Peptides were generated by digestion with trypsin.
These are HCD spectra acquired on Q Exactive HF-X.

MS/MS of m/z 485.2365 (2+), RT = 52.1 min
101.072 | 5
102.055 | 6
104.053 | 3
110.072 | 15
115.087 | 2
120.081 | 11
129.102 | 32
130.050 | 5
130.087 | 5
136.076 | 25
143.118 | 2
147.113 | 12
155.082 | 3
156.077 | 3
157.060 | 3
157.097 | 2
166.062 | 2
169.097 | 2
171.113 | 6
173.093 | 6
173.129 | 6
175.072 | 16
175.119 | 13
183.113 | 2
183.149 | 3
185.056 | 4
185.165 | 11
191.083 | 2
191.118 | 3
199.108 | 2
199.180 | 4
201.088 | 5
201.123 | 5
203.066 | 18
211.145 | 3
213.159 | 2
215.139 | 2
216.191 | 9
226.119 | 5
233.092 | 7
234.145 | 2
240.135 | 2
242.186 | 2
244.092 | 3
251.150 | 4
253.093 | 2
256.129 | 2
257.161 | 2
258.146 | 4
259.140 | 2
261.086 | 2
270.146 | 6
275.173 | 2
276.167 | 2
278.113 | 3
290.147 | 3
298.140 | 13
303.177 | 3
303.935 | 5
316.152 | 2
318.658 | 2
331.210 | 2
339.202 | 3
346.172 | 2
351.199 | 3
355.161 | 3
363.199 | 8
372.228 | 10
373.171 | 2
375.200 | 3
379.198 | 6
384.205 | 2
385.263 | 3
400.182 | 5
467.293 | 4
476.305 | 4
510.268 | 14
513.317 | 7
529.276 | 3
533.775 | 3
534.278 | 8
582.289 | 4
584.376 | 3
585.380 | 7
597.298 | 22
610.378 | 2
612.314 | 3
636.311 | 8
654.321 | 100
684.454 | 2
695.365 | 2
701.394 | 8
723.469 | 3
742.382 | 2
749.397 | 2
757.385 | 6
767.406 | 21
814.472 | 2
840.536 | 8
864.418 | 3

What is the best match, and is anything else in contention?
DSLGSFSTR
P(correct): 99%

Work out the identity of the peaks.
120.081 [imm. F], 143.118 [int(LG-CO)], 171.113 [int(LG)], 173.129 [int(SL-CO)], 175.072 [a2], 175.119 [y1], 183.113 [int(SL-H2O)], 185.056 [b2-H2O], 201.123 [int(SL)], 203.066 [b2], 240.135 [int(SLG-H2O)], 258.146 [int(SLG)], 259.140 [y2-NH3], 276.167 [y2], 290.147 [y5-H2O++], 298.140 [b3-H2O], 316.152 [b3], 318.658 [y6-H2O++], 346.172 [y3-NH3], 355.161 [b4-H2O], 363.199 [y3], 373.171 [b4], 375.200 [y7-H2O++], 384.205 [y7++], 510.268 [y4], 597.298 [y5], 636.311 [y6-H2O], 654.321 [y6], 749.397 [y7-H2O], 767.406 [y7]